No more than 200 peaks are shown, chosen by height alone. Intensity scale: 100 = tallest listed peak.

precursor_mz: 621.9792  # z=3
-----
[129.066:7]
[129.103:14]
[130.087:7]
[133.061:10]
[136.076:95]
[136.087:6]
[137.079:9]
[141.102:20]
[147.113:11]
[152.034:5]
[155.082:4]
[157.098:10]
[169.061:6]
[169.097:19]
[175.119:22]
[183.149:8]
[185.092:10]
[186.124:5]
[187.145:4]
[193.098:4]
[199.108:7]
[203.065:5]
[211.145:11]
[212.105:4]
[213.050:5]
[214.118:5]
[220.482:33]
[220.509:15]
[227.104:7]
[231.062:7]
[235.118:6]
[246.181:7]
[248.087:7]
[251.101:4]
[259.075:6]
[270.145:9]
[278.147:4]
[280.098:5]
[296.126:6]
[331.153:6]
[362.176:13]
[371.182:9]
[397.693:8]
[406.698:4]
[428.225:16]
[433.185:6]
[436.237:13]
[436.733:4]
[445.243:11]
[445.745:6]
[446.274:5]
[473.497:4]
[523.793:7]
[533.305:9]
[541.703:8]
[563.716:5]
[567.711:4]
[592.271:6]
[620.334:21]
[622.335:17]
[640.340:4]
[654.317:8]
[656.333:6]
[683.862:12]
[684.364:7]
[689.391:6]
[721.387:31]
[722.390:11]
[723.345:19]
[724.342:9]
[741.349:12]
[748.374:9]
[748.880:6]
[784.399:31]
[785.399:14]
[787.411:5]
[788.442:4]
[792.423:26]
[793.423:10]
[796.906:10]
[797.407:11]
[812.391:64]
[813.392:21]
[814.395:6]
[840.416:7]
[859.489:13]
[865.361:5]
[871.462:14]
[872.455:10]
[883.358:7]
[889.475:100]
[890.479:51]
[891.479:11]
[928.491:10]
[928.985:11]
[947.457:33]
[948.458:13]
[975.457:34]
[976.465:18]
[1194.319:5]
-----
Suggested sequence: RSPSPESAYPATSSASLR
Confidence: secure, 99%
PTMs: none | Theoretical neutral mass: 1862.9123 Da | Mass error: +1.9 ppm | Share of listed intensity explained: 67% | Backbone bonds with an ion: 11 of 17 | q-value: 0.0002 | Observed mass: 1862.916 Da | Order not shown by the fragments: R1-S4, P5-E6, A15-L17
Fragment ions: 175.119: y1 | 446.274: y4 | 533.305: y5 | 620.334: y6 | 721.387: y7 | 792.423: y8 | 889.475: y9 | 445.243: y9²⁺ | 428.225: b4 | 654.317: b6 | 741.349: b7 | 371.182: b7²⁺ | 812.391: b8 | 406.698: b8²⁺ | 975.457: b9 | 871.462: y9-H2O | 436.237: y9-H2O²⁺ | 436.733: y9-NH3²⁺ | 723.345: b7-H2O | 362.176: b7-H2O²⁺ | 397.693: b8-H2O²⁺ | 784.399: a8 | 947.457: a9 | 141.102: int(PA-CO) | 157.098: int(SP-CO) | 169.097: int(PA) | 185.092: int(SP) | 199.108: int(PE-CO) | 227.104: int(PE) | 270.145: int(PAT) | 136.076: immonium Y | 137.079: immonium Y iso1 | 445.745: y9²⁺ iso1 | 722.390: y7 iso1 | 724.342: b7-H2O iso1 | 785.399: a8 iso1 | 793.423: y8 iso1 | 813.392: b8 iso1 | 814.395: b8 iso2 | 890.479: y9 iso1 | 891.479: y9 iso2 | 948.458: a9 iso1 | 976.465: b9 iso1

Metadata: organism=Toxoplasma gondii RH. Sample details: strain: RH TIR1; material: tachyzoites grown in human foreskin fibroblasts; genotype: VMP1 auxin-inducible degron, HA-tagged; treatment: no auxin (IAA); time: 48 h post-infection; extract: anti-HA immunoprecipitate. Proteolytic enzyme: trypsin. Instrument and fragmentation method: Q Exactive HF, HCD.